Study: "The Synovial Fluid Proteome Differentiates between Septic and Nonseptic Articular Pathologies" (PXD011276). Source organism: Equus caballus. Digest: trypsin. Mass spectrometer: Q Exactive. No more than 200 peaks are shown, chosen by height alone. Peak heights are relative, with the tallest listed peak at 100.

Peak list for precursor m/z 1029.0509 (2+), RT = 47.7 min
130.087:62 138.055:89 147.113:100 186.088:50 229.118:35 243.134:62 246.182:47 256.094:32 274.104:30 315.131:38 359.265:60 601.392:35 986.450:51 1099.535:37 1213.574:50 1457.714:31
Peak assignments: 147.113 y1, 246.182 y2, 359.265 y3, 601.392 y5, 274.104 b2, 986.450 b8, 1099.535 b9, 1213.574 b10, 130.087 y1-NH3, 256.094 b2-H2O, 229.118 int. DL, 243.134 int. EL
Interpretation: [Carbamidomethyl]-DTEGLRQELNKDLELVK
Confidence: 60%
Close rivals: D[Carbamidomethyl]TEGLRQELNKDLELVK, 10%; another sequence or form, 30%
Too few site-determining ions to place the modification firmly.